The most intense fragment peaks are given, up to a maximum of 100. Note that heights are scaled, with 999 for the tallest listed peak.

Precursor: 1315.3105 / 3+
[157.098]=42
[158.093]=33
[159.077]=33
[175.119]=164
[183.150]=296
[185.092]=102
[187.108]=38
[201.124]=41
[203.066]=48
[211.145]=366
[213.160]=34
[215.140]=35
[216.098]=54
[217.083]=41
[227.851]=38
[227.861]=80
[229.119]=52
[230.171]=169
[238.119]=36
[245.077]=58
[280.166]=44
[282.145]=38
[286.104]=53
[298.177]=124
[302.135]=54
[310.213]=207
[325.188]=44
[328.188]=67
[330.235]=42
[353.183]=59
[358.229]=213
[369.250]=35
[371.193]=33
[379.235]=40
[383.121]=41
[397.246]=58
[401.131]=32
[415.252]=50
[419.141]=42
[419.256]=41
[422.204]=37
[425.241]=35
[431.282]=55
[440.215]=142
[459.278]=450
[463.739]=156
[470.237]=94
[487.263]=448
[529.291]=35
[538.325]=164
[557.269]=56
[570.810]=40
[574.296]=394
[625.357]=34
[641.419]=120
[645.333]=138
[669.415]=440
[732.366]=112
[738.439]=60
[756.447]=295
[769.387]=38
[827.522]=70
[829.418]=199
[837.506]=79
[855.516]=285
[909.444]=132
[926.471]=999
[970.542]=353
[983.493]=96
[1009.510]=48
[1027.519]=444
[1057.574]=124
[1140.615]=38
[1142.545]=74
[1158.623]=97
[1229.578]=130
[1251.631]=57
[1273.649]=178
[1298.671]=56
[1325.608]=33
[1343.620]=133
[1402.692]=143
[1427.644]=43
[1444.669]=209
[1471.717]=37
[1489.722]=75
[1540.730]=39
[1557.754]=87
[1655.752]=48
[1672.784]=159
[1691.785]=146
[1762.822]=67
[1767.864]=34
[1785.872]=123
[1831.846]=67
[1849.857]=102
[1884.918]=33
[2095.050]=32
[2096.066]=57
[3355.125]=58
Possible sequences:
  [+229.1629]-QTPISVDSTDESSDASPLVIDITNSDTPPSASPSQR	confident
PTMs: a TMT 6/10/11-plex tag on the N-terminus
Formula: C161[13C]4H268N43[15N]O67
Monoisotopic mass: 3942.9021 Da
Error: +1.9 ppm
Explained intensity: 91%
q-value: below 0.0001
Assignments: 157.10 is internal SP-CO, 158.09 is y1-NH3, 159.08 is internal AS, 175.12 is y1, 183.15 is internal PI-CO, 185.09 is internal SP, 187.11 is internal SV, 201.12 is internal IS, 203.07 is internal DS, 211.15 is internal PI, 213.16 is internal LV, 215.14 is internal IT, 216.10 is internal TN, 217.08 is internal TD, 229.12 is internal ID, 230.17 is intact tag, 245.08 is internal DE, 280.17 is internal PIS-H2O, 282.15 is internal PPS, 298.18 is internal PIS, 302.14 is internal SVD, 310.21 is internal PLV, 328.19 is internal VID, 330.24 is a1, 353.18 is internal PPSA, 358.23 is b1, 397.25 is internal PISV, 419.14 is internal DSTD, 431.28 is a2, 440.22 is internal PPSAS, 459.28 is b2, 463.74 is y9 2+, 470.24 is y4-NH3, 487.26 is y4, 538.33 is b3-H2O, 557.27 is y5-NH3, 574.30 is y5, 641.42 is a4, 645.33 is y6, 669.42 is b4, 732.37 is y7, 738.44 is b5-H2O, 756.45 is b5, 827.52 is a6, 829.42 is y8, 837.51 is b6-H2O, 855.52 is b6, 909.44 is y9-NH3, 926.47 is y9, 970.54 is b7, 1009.51 is y10-H2O, 1027.52 is y10, 1057.57 is b8, 1140.62 is b9-H2O, 1142.55 is y11, 1158.62 is b9, 1229.58 is y12, 1273.65 is b10, 1325.61 is y13-H2O, 1343.62 is y13, 1402.69 is b11, 1427.64 is y14-NH3, 1444.67 is y14, 1471.72 is b12-H2O, 1489.72 is b12, 1540.73 is y15-NH3, 1557.75 is y15, 1655.75 is y16-NH3, 1672.78 is y16, 1691.79 is b14, 1762.82 is b15, 1767.86 is y17-H2O, 1785.87 is y17, 1831.85 is b16-H2O, 1849.86 is b16, 1884.92 is y18

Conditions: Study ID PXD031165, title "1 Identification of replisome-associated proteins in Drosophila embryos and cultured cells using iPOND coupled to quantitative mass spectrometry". Sample: Drosophila melanogaster. Sample details: extract: iPOND streptavidin pull-down of EdU-labelled nascent chromatin; multiplexed conditions: EdU pulse and thymidine chase replicates. The digesting enzyme was trypsin. Fragmentation type: HCD.